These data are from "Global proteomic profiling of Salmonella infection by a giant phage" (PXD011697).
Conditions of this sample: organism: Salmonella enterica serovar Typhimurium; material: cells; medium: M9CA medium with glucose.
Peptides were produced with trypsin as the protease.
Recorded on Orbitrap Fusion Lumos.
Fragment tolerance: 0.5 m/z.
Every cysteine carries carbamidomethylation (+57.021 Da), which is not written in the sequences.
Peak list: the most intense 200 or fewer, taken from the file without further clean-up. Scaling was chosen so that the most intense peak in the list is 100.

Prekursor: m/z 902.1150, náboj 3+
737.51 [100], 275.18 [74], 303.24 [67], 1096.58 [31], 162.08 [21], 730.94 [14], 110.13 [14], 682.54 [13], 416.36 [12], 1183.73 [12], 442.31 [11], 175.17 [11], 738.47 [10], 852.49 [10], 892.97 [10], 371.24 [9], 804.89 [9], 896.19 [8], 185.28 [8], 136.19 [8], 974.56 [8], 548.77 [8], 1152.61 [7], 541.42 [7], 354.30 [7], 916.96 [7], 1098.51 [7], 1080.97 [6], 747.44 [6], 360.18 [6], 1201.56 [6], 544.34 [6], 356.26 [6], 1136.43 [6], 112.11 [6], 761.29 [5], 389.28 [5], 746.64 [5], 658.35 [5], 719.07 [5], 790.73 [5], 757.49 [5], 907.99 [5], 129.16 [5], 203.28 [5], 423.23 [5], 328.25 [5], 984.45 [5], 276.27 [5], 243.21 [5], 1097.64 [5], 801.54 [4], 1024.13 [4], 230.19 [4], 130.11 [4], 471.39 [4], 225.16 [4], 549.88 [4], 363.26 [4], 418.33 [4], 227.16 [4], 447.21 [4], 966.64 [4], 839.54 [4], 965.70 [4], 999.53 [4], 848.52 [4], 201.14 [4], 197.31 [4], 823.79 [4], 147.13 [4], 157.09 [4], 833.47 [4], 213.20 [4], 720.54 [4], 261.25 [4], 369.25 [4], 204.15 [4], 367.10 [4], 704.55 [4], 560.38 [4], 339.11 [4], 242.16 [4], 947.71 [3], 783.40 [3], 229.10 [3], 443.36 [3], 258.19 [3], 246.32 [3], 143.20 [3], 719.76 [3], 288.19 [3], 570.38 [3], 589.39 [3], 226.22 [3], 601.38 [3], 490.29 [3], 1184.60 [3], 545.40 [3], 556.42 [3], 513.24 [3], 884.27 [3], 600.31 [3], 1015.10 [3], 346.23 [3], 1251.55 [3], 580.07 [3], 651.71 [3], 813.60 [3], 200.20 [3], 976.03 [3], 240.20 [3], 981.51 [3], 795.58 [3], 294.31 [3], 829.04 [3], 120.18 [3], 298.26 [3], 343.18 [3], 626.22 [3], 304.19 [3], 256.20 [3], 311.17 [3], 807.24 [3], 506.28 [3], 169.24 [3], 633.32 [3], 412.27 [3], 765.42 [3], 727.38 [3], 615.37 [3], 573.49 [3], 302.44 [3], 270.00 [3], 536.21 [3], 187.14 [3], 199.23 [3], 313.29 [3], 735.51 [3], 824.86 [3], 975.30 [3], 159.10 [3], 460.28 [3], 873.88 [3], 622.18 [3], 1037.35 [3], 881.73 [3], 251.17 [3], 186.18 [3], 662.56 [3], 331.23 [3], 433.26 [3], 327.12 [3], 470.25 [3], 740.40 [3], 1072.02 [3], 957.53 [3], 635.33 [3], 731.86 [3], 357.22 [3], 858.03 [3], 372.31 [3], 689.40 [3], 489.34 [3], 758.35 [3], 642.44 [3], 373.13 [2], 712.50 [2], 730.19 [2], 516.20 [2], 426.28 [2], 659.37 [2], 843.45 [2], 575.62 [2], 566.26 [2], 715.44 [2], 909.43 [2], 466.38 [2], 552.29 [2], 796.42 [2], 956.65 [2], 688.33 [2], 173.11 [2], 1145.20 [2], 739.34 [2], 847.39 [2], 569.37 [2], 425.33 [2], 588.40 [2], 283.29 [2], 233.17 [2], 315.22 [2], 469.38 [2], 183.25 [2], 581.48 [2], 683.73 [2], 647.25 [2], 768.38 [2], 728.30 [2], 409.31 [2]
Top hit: [Delta:H(2)C(2)]-IYIQNVDHCNTHSPFDPVVAPVR
Probability: 0.85
Monoisotopic mass: 2703.3228 Da | Precursor mass error: +0.2 ppm
Matched peaks:
imm H: 110.13
imm Y: 136.19
y1: 175.17
a2: 275.18
b2: 303.24
y3: 371.24
y3 isotope: 372.31
b3: 416.36
y4: 442.31
y4 isotope: 443.36
y5: 541.42
b4: 544.34
b5: 658.35
b5 isotope: 659.37
y7: 737.51
y7 isotope: 738.47
b6: 757.49
b6 isotope: 758.35
b13^2+: 804.89
y8: 852.49
precursor-H2O^3+: 896.19
y10: 1096.58
y10 isotope: 1097.64
y11: 1183.73
y11 isotope: 1184.60